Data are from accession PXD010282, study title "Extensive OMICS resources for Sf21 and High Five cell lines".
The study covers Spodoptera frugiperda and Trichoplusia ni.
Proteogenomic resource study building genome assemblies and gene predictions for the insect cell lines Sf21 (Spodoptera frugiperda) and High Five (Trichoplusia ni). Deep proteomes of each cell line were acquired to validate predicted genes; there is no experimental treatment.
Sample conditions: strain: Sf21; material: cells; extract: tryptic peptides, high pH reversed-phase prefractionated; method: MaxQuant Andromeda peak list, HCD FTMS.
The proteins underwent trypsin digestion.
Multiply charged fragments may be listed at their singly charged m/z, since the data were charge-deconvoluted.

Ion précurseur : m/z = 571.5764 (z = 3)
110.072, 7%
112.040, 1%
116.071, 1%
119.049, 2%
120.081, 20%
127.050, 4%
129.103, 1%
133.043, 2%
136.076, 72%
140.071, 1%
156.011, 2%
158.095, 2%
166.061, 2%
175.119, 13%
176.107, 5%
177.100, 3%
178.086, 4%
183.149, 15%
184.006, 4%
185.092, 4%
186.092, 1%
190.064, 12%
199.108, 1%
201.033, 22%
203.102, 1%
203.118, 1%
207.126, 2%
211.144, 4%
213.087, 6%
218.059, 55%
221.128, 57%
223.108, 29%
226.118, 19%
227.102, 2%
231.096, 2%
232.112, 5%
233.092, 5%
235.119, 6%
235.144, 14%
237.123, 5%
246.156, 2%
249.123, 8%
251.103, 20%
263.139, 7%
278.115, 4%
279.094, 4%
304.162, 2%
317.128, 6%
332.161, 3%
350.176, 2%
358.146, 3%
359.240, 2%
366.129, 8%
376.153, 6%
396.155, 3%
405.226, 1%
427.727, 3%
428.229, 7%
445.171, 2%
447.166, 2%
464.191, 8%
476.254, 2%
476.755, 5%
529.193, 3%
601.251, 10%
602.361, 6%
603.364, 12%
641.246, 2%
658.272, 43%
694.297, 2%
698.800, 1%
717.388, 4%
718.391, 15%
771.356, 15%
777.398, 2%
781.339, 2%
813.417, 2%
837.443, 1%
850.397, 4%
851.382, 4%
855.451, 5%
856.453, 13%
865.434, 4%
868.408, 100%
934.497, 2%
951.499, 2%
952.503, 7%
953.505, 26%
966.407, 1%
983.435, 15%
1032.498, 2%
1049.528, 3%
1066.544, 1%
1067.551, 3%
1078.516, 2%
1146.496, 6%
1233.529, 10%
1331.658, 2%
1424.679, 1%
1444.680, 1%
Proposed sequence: GC[+57.0215]VYSYDPIGHC[+57.0215]ER
How sure: 0.99
Next best: none
Bonds covered: 12 of 13
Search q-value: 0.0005
Order not shown by the fragments: G1-C2
Explained peaks: [(868.41, "y7"), (136.08, "Y immonium"), (218.06, "b2"), (658.27, "y5"), (223.11, "YS-CO internal"), (251.10, "YS internal"), (183.15, "PI-CO internal"), (771.36, "y6"), (983.44, "y8"), (235.14, "VY-CO internal"), (175.12, "y1"), (190.06, "a2"), (601.25, "y4"), (1233.53, "y10"), (366.13, "SYD internal"), (464.19, "y3"), (110.07, "H immonium"), (263.14, "VY internal"), (317.13, "b3"), (213.09, "DP internal"), (1146.50, "y9"), (233.09, "YS-H2O internal"), (211.14, "PI internal"), (851.38, "y7-NH3"), (850.40, "y7-H2O"), (185.09, "DP-CO internal"), (529.19, "YSYD internal"), (304.16, "y2"), (641.25, "y5-NH3"), (133.04, "C(cam) immonium"), (447.17, "y3-NH3"), (694.30, "PIGHC[+57.0215]E internal"), (698.80, "y11++"), (405.23, "PIGH internal"), (966.41, "y8-NH3")]